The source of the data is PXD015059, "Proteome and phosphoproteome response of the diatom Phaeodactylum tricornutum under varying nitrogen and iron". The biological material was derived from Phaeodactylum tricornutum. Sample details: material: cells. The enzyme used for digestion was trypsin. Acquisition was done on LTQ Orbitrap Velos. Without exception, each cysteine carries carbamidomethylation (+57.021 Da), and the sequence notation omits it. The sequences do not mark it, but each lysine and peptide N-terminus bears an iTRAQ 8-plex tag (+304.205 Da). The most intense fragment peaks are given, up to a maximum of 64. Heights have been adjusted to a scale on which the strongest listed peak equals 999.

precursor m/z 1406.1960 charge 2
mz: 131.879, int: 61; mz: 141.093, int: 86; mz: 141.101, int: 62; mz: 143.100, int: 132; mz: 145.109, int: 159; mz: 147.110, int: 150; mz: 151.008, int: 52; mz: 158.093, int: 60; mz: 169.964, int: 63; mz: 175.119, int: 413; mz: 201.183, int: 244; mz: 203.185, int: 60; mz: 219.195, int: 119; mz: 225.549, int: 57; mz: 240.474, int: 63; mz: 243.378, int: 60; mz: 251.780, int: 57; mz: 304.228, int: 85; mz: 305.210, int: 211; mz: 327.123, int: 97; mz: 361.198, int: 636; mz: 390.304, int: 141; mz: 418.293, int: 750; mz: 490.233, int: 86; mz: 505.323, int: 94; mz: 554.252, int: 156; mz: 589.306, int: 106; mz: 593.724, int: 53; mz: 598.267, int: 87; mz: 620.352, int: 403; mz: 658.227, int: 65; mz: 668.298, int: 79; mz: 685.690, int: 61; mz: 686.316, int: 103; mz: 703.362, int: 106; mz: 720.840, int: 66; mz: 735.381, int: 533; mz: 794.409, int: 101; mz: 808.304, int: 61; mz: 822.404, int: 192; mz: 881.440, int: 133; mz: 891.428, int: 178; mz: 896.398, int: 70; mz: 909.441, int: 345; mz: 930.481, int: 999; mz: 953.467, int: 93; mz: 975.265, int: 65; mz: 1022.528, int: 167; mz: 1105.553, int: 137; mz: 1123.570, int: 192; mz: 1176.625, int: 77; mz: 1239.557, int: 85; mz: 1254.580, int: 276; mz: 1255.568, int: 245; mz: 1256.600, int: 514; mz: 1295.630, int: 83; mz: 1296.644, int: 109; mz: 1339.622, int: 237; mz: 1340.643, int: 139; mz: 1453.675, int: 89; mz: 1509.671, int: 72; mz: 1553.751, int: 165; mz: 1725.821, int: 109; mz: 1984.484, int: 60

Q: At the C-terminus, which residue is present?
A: Residue: arginine (R).

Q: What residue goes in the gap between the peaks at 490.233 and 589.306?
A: They sit 99.073 apart, and that matches valine (V) (residue mass 99.068).

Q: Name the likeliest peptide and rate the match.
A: LSDDSSLTATLM(ox)PNDNLNVEWR (firm, 99%)

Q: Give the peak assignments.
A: 158.093 [y1-17], 175.119 [y1], 305.210 [cleaved tag], 361.198 [y2], 390.304 [a1], 418.293 [b1], 490.233 [y3], 505.323 [b2], 554.252 [internal PNDNL], 589.306 [y4], 620.352 [b3], 668.298 [internal PNDNLN], 686.316 [y5-17], 703.362 [y5], 735.381 [b4], 822.404 [b5], 891.428 [b6-18], 909.441 [b6], 930.481 [y7], 1022.528 [b7], 1105.553 [b8-18], 1123.570 [b8], 1176.625 [b9-18], 1239.557 [y10-17], 1256.600 [y10]

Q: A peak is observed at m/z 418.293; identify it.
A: The peak at m/z 418.293 is assigned to b1, which represents the first residue (L), charge 1+.

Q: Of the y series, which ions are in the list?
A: y1, y2, y3, y4, y5, y7 and y10.